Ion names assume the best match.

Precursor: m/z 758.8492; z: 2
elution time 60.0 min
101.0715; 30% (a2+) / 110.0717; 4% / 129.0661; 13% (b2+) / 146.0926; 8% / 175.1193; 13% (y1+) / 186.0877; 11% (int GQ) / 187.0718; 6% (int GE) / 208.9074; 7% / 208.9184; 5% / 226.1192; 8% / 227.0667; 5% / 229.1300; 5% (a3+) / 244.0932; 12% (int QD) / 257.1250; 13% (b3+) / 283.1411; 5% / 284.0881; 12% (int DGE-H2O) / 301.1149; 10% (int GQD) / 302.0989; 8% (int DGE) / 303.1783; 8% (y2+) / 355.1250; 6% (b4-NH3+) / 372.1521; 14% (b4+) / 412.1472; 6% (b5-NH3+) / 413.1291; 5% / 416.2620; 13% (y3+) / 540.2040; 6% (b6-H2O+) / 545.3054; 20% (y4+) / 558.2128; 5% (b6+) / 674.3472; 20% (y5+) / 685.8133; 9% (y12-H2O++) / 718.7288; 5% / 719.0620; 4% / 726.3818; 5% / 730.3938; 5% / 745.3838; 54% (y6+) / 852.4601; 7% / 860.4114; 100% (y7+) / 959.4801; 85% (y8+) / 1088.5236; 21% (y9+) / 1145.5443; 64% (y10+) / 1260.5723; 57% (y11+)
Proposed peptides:
  AGQDGEVDAEELQR (confidence 99%)
Mods: none
Molecular formula: C60H97N19O27
Cleavages seen: 12 of 13
Source protein: Grancalcin (GCA, P28676)
Protein's organism: Homo sapiens
Order not shown by the fragments: A1-G2

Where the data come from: Species sampled: Homo sapiens. Ions fragmented via HCD.